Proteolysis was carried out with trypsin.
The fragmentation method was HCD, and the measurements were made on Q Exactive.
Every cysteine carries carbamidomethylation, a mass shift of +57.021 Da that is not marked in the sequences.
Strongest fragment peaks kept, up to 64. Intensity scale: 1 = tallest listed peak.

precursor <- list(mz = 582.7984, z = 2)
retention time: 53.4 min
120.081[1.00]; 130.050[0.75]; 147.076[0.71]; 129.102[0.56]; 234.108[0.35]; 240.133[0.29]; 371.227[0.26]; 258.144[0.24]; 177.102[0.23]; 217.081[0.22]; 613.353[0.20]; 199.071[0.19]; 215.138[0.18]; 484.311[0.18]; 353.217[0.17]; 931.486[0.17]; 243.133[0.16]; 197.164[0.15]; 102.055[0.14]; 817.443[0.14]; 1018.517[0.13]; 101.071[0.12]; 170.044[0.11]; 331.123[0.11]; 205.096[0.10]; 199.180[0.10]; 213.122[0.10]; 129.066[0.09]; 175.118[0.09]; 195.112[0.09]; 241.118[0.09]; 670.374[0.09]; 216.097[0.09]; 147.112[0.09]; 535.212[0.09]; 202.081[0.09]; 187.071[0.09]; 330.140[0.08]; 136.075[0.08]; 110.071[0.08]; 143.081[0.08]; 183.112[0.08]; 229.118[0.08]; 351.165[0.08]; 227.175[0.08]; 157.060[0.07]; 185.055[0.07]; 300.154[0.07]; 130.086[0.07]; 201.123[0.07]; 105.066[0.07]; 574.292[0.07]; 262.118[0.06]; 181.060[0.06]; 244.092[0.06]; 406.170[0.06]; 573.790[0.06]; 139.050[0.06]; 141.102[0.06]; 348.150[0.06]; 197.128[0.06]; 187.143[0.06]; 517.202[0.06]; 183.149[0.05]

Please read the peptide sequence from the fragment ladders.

The precursor has m/z 582.7984 and charge 2+, which gives a neutral mass of 1163.582 Da.

y series, read from the C-terminus, beginning at water plus a proton (19.018):
y1 147.076: +128.058 = Q
y2 234.108: +87.032 = S
y3 348.150: +114.042 = N
Step from the last y ion to MH+: 816.44 = a stretch that the mass alone does not identify

Reading the b ions from the N-terminus, with a proton (1.007) as the start:
b2 258.144: +257.137 = a mass that would fit E + K, or R + T
b3 371.227: +113.083 = L/I
b4 484.311: +113.084 = L/I
b5 613.353: +129.042 = E
b6 670.374: +57.021 = G
b7 817.443: +147.069 = F
b8 931.486: +114.043 = N
b9 1018.517: +87.031 = S
From the last b ion to the whole peptide (MH+ - H2O): 128.06 = Q

That gives [257.137]LLEGFNSQ; these steps do not settle the rest. L stands for leucine or isoleucine, which have the same mass.

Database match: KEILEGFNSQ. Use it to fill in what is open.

- KE: calculated 257.138, observed 257.137
Whole peptide: calculated 1163.582 Da, measured 1163.582.

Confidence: 99%
Matched peaks: 101.071 -> Q immonium, 102.055 -> E immonium, 120.081 -> F immonium, 129.066 -> y1-H2O, 130.050 -> y1-NH3, 147.076 -> y1, 177.102 -> internal GF-CO, 187.071 -> internal EG, 199.180 -> internal IL-CO, 202.081 -> internal NS, 205.096 -> internal GF, 215.138 -> internal EI-CO, 216.097 -> y2-H2O, 217.081 -> y2-NH3, 227.175 -> internal IL, 234.108 -> y2, 240.133 -> b2-H2O, 241.118 -> b2-NH3, 243.133 -> internal EI, 258.144 -> b2, 262.118 -> internal FN, 300.154 -> internal LEG, 330.140 -> y3-H2O, 331.123 -> y3-NH3, 348.150 -> y3, 353.217 -> b3-H2O, 371.227 -> b3, 406.170 -> internal GFNS, 484.311 -> b4, 535.212 -> y5-NH3, 573.790 -> parent-H2O++, 574.292 -> parent-H2O++ isotope, 613.353 -> b5, 670.374 -> b6, 817.443 -> b7, 931.486 -> b8, 1018.517 -> b9